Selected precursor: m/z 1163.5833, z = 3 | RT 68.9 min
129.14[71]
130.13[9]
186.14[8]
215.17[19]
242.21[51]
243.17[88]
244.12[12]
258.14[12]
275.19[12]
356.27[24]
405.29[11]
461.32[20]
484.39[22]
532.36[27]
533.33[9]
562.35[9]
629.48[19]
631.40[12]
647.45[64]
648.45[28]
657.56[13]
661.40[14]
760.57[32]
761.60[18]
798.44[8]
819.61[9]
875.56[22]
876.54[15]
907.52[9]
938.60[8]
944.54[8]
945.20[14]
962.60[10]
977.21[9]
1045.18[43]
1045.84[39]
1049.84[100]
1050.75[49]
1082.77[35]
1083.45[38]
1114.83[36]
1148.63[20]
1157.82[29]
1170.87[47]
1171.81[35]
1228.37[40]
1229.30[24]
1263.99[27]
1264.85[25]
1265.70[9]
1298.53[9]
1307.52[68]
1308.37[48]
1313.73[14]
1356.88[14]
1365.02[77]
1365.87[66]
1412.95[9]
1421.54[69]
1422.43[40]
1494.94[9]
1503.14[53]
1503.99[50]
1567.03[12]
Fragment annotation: 275.19 is y2 | 461.32 is y3 | 532.36 is y4 | 661.40 is y5 | 798.44 is y6 | 1313.73 is y10 | 657.56 is y10^2 | 945.20 is y15^2 | 1049.84 is y17^2 | 1114.83 is y18^2 | 1170.87 is y19^2 | 1228.37 is y20^2 | 819.61 is y20^3 | 1307.52 is y22^2 | 1365.02 is y23^2 | 1421.54 is y24^2 | 1503.14 is y25^2 | 243.17 is b2 | 356.27 is b3 | 484.39 is b4 | 647.45 is b5 | 760.57 is b6 | 875.56 is b7 | 962.60 is b8 | 1148.63 is b10 | 631.40 is b11^2 | 129.14 is y1-18 | 258.14 is y2-17 | 1412.95 is y24-18^2 | 629.48 is b5-18 | 215.17 is a2 | 944.54 is b8-18 or y7-17 | 1157.82 is p-18^3 | 533.33 is y4 M+1 | 648.45 is b5 M+1 | 761.60 is b6 M+1 | 876.54 is b7 M+1
Top hit: LEIKYIDSADLEPITSQ[Deamidated]EEPVRYHEAWQK (0.85)
PTMs: deamidation on Q17 | Formula: C157H238N38O52 | Backbone bonds with an ion: 18 of 28 | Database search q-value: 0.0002 | Measured neutral mass: 3487.728 Da

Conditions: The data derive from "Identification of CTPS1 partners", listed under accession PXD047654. Sample origin: Homo sapiens. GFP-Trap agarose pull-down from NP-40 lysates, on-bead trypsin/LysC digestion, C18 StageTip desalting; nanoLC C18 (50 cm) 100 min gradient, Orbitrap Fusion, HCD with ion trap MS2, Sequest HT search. Conditions of this sample: strain: HEK293T; material: cells; extract: GFP-Trap immunoprecipitate, on-bead tryptic digest. Digestion was done with trypsin. How were the spectra acquired? On Orbitrap Fusion, using HCD. Low-resolution MS/MS; allow 0.5 m/z on fragment masses.